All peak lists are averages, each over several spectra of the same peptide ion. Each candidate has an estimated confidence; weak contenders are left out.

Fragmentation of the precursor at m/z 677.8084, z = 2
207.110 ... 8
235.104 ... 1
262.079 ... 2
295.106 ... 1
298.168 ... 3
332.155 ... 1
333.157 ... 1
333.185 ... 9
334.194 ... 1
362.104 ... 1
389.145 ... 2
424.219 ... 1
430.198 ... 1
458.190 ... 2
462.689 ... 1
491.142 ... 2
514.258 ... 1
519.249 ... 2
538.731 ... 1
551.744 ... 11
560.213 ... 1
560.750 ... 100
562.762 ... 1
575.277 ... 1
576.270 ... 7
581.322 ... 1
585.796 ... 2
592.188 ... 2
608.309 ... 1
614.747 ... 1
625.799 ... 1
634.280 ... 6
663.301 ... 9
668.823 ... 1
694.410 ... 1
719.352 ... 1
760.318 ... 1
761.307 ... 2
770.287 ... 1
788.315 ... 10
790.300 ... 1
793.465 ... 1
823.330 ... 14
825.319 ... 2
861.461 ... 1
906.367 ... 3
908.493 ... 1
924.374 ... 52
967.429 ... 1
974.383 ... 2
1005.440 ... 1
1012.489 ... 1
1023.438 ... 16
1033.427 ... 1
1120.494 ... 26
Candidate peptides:
- SFPVTC(cam)SGGEWK: secure
PTMs: carbamidomethylation on C6
Formula: C60H87N15O19S
Calculated mass: 1353.6023 Da
Bonds covered: 9 of 11
Protein: Malate dehydrogenase, cytoplasmic (Q08062)
Species: Zea mays
Stretches of unproven order: G9-E10, W11-K12
Annotation: 207.110 = a2, 235.104 = b2, 262.079 = TC(cam) internal, 298.168 = PVT internal, 332.155 = b3, 333.185 = y2, 334.194 = y2 13C, 362.104 = C(cam)SGG internal, 462.689 = y8^2+, 514.258 = b5-H2O, 519.249 = y4, 551.744 = y10-H2O^2+, 560.750 = y10^2+, 576.270 = y5, 634.280 = y11^2+, 663.301 = y6, 823.330 = y7, 906.367 = y8-H2O, 924.374 = y8, 1005.440 = y9-H2O, 1023.438 = y9, 1120.494 = y10

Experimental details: This one is from Zea mays. Fragmentation: CID.